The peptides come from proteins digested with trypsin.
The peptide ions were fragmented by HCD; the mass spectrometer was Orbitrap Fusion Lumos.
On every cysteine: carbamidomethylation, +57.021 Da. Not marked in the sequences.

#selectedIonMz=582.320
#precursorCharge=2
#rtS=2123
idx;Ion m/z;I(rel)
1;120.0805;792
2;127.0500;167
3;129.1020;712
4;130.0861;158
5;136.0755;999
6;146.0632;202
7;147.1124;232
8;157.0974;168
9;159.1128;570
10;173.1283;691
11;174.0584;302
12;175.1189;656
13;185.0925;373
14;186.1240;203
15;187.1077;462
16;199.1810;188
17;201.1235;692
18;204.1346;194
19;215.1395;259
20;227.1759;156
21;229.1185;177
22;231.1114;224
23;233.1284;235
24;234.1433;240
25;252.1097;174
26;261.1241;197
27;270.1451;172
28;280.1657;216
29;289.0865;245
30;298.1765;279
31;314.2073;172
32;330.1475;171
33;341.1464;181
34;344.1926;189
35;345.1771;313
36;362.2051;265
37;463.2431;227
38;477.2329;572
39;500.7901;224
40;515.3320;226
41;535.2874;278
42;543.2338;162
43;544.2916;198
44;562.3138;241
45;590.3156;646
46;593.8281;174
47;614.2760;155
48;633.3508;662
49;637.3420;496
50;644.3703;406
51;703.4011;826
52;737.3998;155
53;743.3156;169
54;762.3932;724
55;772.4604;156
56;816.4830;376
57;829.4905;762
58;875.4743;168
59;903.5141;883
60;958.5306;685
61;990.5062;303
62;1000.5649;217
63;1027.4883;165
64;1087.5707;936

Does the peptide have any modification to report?
Nope.

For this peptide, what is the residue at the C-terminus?
Lysine, K.

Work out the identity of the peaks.
147.1124  y1 +K
234.1433  y2 +S
362.2051  y3 +Q
477.2329  y4 +D
590.3156  y5 +I
703.4011  y6 +I
816.4830  y7 +I
903.5141  y8 +S
1000.5649  y9 +P
500.7901  y9 2+
261.1241  b2 +YP
129.1020  y1-H2O
130.0861  y1-NH3
344.1926  y3-H2O
345.1771  y3-NH3
330.1475  b3-H2O
233.1284  a2
280.1657  int(PSI-H2O)
298.1765  int(PSI)
314.2073  int(SII)
136.0755  Y immonium

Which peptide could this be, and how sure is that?
YPSIIIDQSK (prob. 99%)
Looks chimeric with: GDVSISVEEGKENLLR/3 at m/z 582.31, with y1 175.1189, y4 515.3320, y5 644.3703, y7 829.4905, y8 958.5306, y9 1087.5707